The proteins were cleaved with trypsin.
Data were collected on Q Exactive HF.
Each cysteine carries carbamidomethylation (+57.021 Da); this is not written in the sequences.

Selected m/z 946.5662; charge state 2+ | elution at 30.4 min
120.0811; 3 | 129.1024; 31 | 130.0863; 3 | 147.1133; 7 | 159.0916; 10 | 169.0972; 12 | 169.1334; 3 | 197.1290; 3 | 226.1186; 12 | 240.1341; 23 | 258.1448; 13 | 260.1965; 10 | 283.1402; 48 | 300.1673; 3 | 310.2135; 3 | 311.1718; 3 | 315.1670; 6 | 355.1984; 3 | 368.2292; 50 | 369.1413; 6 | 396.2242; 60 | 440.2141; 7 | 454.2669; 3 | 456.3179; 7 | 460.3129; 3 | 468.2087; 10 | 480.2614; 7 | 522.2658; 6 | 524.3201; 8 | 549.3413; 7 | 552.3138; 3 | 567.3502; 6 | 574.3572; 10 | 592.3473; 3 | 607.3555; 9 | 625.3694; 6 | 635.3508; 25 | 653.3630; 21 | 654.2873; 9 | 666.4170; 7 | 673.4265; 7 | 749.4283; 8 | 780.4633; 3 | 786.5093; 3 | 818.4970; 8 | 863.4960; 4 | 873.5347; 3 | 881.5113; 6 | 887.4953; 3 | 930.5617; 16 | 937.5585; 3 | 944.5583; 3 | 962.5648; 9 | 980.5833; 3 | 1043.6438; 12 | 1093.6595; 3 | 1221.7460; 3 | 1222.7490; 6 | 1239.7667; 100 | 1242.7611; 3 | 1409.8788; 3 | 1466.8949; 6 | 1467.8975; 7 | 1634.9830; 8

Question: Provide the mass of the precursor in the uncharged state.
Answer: Subtract 1.00728 from the m/z and multiply the result by 2: 1891.118 Da.

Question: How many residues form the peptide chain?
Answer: It contains 19 residues.

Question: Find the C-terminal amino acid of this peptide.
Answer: Lysine (K)

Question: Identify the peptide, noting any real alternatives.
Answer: EKPAGGIPVLGSLVNTVLK (confident, 99%)

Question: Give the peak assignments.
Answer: 147.11 is y1 | 260.20 is y2 | 460.31 is y4 | 574.36 is y5 | 673.43 is y6 | 786.51 is y7 | 873.53 is y8 | 930.56 is y9 | 1043.64 is y10 | 1239.77 is y12 | 1409.88 is y14 | 1466.89 is y15 | 1634.98 is y17 | 258.14 is b2 | 355.20 is b3 | 653.36 is b7 | 962.56 is b10 | 129.10 is y1-18 | 130.09 is y1-17 | 1221.75 is y12-18 | 1222.75 is y12-17 | 240.13 is b2-18 | 522.27 is b6-18 | 635.35 is b7-18 | 944.56 is b10-18 | 625.37 is a7 | 937.56 is parent-18^2 | 169.10 is internal-PA | 169.13 is internal-PV-28 | 197.13 is internal-PV | 226.12 is internal-PAG | 283.14 is internal-PAGG | 310.21 is internal-IPV | 315.17 is internal-VNT | 396.22 is internal-PAGGI | 454.27 is internal-PVLGS | 567.35 is internal-PVLGSL | 1467.90 is y15 M+1

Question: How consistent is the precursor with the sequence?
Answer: Theoretical m/z 946.5644; mass error +1.9 ppm.

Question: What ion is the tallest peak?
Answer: The peak at m/z 1239.7667 is y12: the last 12 residues (PVLGSLVNTVLK), charge 1+.

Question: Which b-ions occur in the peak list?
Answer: b2, b3, b7 and b10.